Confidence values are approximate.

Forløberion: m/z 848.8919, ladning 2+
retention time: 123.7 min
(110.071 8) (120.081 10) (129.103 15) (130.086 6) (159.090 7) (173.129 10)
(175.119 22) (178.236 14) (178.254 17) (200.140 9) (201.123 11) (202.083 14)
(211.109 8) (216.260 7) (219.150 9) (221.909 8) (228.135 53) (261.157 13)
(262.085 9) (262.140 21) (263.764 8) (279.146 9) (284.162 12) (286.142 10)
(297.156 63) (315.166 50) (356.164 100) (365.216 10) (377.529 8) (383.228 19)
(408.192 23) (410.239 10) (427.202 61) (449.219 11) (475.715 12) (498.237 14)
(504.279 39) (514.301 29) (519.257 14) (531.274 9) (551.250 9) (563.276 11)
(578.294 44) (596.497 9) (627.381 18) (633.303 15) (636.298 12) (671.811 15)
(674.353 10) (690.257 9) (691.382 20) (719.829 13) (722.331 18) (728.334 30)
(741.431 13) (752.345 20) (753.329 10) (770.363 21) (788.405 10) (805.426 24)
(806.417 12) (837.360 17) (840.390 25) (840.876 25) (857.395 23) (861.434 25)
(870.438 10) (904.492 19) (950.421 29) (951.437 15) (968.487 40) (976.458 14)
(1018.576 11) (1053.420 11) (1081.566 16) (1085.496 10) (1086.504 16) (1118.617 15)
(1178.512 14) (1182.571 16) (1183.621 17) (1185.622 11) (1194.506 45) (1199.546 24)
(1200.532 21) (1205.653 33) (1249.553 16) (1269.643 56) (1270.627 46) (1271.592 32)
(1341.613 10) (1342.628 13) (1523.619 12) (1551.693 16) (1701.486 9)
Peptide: C(+39.99)VLAANDLSHNAWDK - 0.70
Assigned peaks:
262.140	y2
519.257	y4
633.303	y5
770.363	y6
857.395	y7
1085.496	y9
1199.546	y10
1341.613	y12
356.164	b3
427.202	b4
498.237	b5
840.390	b8
1178.512	b11
1249.553	b12
129.103	y1-H2O
130.086	y1-NH3
752.345	y6-H2O
753.329	y6-NH3
110.071	H immonium
159.090	W immonium
1342.628	y12 isotope

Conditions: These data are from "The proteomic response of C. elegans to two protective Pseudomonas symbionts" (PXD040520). Taxonomy: Caenorhabditis elegans. The enzyme used for digestion was trypsin. For these measurements the instrument was Orbitrap Fusion Lumos and fragmentation was done by HCD.